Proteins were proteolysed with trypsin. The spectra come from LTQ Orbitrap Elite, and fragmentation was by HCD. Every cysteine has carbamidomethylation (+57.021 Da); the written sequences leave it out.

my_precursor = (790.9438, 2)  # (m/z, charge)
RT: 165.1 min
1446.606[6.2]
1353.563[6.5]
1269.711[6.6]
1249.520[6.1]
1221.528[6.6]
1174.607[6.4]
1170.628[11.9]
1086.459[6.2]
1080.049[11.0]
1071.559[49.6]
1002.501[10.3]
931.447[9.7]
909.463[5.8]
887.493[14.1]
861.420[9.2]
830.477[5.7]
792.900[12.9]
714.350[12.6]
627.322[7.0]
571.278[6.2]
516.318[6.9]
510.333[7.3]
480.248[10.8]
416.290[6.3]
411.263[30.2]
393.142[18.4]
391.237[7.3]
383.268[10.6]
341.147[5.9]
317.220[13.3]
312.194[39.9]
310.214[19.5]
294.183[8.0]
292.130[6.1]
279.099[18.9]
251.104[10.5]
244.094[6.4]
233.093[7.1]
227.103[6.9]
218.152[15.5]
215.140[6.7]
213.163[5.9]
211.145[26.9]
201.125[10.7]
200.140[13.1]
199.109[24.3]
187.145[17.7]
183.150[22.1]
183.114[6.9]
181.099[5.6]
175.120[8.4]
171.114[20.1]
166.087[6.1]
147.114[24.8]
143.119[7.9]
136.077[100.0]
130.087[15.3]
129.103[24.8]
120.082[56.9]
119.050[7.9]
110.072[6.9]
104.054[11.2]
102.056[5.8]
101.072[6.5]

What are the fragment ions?
| m/z | ion |
|---|---|
| 147.114 | y1 |
| 480.248 | y4 |
| 627.322 | y5 |
| 714.350 | y6 |
| 861.420 | y7 |
| 1071.559 | y9 |
| 1170.628 | y10 |
| 199.109 | b2 |
| 312.194 | b3 |
| 411.263 | b4 |
| 510.333 | b5 |
| 129.103 | y1-H2O |
| 130.087 | y1-NH3 |
| 181.099 | b2-H2O |
| 294.183 | b3-H2O |
| 171.114 | a2 |
| 383.268 | a4 |
| 292.130 | int SFG |
| 310.214 | int PIV |
| 102.056 | Imm-E |
| 120.082 | Imm-F |

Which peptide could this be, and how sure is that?
TPIVVPLFSFGFEK (near certain, 99%)

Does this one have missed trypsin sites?
Count: 0.